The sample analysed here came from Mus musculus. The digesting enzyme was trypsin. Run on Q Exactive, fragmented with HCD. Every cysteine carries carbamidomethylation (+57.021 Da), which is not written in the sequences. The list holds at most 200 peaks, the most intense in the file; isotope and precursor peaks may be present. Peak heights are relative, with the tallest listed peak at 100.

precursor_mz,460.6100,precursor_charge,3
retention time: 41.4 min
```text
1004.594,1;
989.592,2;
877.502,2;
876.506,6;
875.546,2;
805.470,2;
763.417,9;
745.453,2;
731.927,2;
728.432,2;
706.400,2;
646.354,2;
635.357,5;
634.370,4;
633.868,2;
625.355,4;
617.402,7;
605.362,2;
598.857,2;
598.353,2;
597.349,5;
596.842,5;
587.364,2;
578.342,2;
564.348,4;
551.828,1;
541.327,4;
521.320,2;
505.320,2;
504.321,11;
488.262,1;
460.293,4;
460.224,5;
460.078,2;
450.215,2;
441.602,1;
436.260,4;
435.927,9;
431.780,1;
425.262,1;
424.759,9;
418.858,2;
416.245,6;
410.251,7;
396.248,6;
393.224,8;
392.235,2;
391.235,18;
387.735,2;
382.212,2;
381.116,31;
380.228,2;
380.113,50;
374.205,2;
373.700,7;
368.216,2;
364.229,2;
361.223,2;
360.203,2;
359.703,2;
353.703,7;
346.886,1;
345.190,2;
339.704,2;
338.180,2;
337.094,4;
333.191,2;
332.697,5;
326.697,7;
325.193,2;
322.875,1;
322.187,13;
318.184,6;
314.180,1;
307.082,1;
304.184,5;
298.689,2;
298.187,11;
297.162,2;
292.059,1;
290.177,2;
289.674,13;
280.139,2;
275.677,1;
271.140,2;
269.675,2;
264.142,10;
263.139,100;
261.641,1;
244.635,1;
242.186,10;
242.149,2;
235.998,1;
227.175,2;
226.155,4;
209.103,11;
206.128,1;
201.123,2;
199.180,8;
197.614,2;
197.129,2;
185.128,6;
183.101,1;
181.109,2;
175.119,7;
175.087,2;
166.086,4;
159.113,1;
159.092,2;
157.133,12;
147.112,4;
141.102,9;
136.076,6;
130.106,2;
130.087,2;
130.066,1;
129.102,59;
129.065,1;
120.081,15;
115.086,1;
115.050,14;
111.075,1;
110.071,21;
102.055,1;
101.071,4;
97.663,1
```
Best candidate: IAHAK[+114.0429]QIIKPF (99%)
Modified residues: a diglycine remnant of ubiquitin on K5
Calculated monoisotopic mass: 1378.8085 Da
Error: -0.2 ppm
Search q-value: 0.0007
Cleavage: one end was not made by the enzyme
What each peak is: 101.071 imm(Q), 110.071 imm(H), 111.075 imm(H) iso1, 120.081 imm(F), 157.133 a(2), 166.086 y(1), 181.109 int(AH-CO), 185.128 b(2), 199.180 int(II-CO), 209.103 int(AH), 226.155 int(KP), 227.175 int(II), 242.149 int(QI), 242.186 int(IK), 263.139 y(2), 264.142 y(2) iso1, 280.139 int(AHA), 314.180 int(AK[+114.0429]), 318.184 b(5)++, 322.187 b(3), 373.700 b(6)-NH3++, 374.205 b(6)-NH3++ iso1, 382.212 b(6)++, 391.235 y(3), 392.235 y(3) iso1, 393.224 b(4), 504.321 y(4), 505.320 y(4) iso1, 617.402 y(5), 625.355 y(10)-NH3++, 633.868 y(10)++, 635.357 b(5), 728.432 y(6)-NH3, 745.453 y(6), 763.417 b(6), 876.506 b(7), 877.502 b(7) iso1, 989.592 b(8)